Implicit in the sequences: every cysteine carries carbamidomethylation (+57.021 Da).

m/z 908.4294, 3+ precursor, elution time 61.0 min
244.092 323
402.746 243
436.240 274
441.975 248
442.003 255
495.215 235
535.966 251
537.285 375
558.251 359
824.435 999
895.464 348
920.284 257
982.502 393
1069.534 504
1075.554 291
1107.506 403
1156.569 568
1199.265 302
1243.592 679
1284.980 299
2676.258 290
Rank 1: GEGGGSISSSSLSSSSLSSSSASTVTSTTK
How sure: 0.90
Competing matches: none close
PTMs: none
Error: +1.3 ppm
Protein match: Keratin, type I cytoskeletal 13-like (LOC115575999, A0A671WEC4)
Residues the ladder does not order: G1-G3, G4-I7, S8-L17, S23-V25, S27-K30
Fragment matches: 244.092 b3, 436.240 y4, 537.285 y5, 558.251 b7, 824.435 y8, 895.464 y9, 982.502 y10, 1069.534 y11, 1156.569 y12, 1243.592 y13

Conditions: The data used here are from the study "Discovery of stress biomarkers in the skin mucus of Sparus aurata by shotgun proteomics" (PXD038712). The sample was sourced from Sparus aurata. Sample conditions: material: skin mucus; treatment: hypoxia. The digest was prepared with trypsin. Mass spectrometer: Q Exactive.